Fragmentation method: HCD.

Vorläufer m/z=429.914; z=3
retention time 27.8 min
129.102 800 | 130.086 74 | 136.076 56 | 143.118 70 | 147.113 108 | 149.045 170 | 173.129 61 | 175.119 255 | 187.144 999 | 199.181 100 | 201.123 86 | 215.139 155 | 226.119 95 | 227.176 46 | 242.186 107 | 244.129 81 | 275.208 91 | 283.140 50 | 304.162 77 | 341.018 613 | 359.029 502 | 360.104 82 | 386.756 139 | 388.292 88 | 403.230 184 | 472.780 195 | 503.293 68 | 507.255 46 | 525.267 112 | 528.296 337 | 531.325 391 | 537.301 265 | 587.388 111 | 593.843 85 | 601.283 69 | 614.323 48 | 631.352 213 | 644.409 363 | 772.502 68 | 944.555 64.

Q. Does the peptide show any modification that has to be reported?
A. No, nothing to report.

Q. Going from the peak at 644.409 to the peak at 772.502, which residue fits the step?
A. The peaks are 128.093 apart, matching lysine (K) with residue mass 128.095.

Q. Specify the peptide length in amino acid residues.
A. 11 residues in total.

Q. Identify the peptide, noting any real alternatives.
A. TLEGDKLKVER
Posterior probability: 0.99

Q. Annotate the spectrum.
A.
  175.119 y1
  187.144 a2
  215.139 b2
  242.186 internal-KL
  244.129 internal-DK
  304.162 y2
  386.756 y6^2+
  403.230 y3
  472.780 y8^2+
  528.296 y9-H2O^2+
  531.325 y4
  537.301 y9^2+
  593.843 y10^2+
  644.409 y5
  772.502 y6
  944.555 y8

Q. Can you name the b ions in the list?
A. b2.

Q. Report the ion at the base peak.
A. The m/z 187.144 peak is a2, meaning the first 2 residues (TL), charge 1+, minus CO.